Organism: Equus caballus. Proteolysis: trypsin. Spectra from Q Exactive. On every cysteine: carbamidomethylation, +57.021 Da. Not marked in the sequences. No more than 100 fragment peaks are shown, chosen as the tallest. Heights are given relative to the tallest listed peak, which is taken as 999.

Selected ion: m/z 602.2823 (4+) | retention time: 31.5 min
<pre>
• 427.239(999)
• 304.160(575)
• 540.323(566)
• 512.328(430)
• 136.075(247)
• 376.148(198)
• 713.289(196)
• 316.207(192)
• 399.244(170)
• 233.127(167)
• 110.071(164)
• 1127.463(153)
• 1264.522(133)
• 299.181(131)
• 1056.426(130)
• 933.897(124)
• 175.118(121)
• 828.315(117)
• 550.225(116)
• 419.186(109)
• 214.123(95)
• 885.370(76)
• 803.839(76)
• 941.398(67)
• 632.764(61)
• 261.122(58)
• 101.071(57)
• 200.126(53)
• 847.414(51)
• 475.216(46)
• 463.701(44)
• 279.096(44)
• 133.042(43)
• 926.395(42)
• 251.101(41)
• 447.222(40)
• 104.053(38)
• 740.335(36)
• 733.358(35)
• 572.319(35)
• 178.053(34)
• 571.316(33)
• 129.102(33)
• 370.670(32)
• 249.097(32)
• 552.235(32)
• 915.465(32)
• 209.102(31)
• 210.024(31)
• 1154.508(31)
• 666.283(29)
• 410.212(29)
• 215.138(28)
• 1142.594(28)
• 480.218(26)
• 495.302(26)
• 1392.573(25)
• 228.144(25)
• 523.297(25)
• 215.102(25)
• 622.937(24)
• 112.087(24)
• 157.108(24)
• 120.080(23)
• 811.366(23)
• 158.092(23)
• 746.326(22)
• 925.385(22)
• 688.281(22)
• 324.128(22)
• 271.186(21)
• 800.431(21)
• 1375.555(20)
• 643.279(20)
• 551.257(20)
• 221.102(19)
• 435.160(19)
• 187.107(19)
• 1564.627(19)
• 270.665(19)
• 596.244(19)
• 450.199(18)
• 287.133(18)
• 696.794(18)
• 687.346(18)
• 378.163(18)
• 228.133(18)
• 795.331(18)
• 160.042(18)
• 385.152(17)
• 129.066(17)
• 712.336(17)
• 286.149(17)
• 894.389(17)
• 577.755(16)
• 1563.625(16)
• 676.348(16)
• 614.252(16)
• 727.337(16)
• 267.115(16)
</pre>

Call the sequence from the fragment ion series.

Given a precursor m/z of 602.2823 and a charge of 4+, the neutral mass equals 2405.100 Da.

We read the y series from the C-terminus, starting from water plus a proton (19.018):
y1 175.118: +156.100 = R
y2 304.160: +129.042 = E
y3 419.186: +115.026 = D
y4 550.225: +131.039 = M
y5 713.289: +163.064 = Y
y6 828.315: +115.026 = D
y7 941.398: +113.083 = L/I
y8 1056.426: +115.028 = D
y9 1127.463: +71.037 = A
y10 1264.522: +137.059 = H
y11 1392.573: +128.051 = Q
Taking the last y ion from MH+ leaves 1013.53 = unidentified residues

b series | from N-terminus | start H+ (1.007):
b2 228.144: +227.137 = a gap that may be A + R, or L/I + N, or Q + V (this step gives no order)
b3 299.181: +71.037 = A
b4 427.239: +128.058 = Q
b5 540.323: +113.084 = L/I
b7 800.431: +260.108 = a gap that may be L/I + M(+15.99), or P + Y (this step gives no order)
b8 915.465: +115.034 = D
b10 1142.594: +227.129 = a gap that may be A + R, or L/I + N, or Q + V (this step gives no order)

b 915.465 plus y 1392.573 differs from the neutral mass plus two protons by 99.08 = V

Reading, N- to C-terminus: (227.137 Da)AQL(260.108 Da)DVQHADLDYMDER (unresolved stretches are given as masses). L is written for L/I.

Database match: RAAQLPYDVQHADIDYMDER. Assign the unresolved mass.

227.137 = RA (calculated 227.138)
260.108 = PY (calculated 260.116)
Total: 2405.107 Da calculated, 2405.100 Da from the precursor.

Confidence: confident
Assigned peaks: 101.071 = immonium Q; 104.053 = immonium M; 110.071 = immonium H; 112.087 = immonium R-NH3; 136.075 = immonium Y; 157.108 = y1-H2O; 158.092 = y1-NH3; 175.118 = y1; 187.107 = internal DV-CO; 209.102 = internal HA; 214.123 = b4++; 215.102 = internal DV; 228.133 = internal VQ; 228.144 = b2; 233.127 = internal PY-CO; 251.101 = internal YD-CO; 261.122 = internal PY; 270.665 = b5++; 271.186 = a3; 279.096 = internal YD; 286.149 = y2-H2O; 287.133 = y2-NH3; 299.181 = b3; 304.160 = y2; 324.128 = internal HAD; 376.148 = internal PYD; 378.163 = internal YDV; 399.244 = a4; 410.212 = b4-NH3; 419.186 = y3; 427.239 = b4; 475.216 = internal PYDV; 480.218 = internal DVQH; 512.328 = a5; 523.297 = b5-NH3; 540.323 = b5; 550.225 = y4; 622.937 = y15+++; 632.764 = y10++; 688.281 = y11-NH3++; 696.794 = y11++; 713.289 = y5; 733.358 = b13++; 740.335 = internal PYDVQH; 746.326 = y12++; 795.331 = y13-NH3++; 800.431 = b7; 803.839 = y13++; 828.315 = y6; 847.414 = b15++; 885.370 = y14++; 915.465 = b8; 925.385 = y15-NH3++; 933.897 = y15++; 941.398 = y7; 1056.426 = y8; 1127.463 = y9; 1142.594 = b10; 1264.522 = y10; 1375.555 = y11-NH3; 1392.573 = y11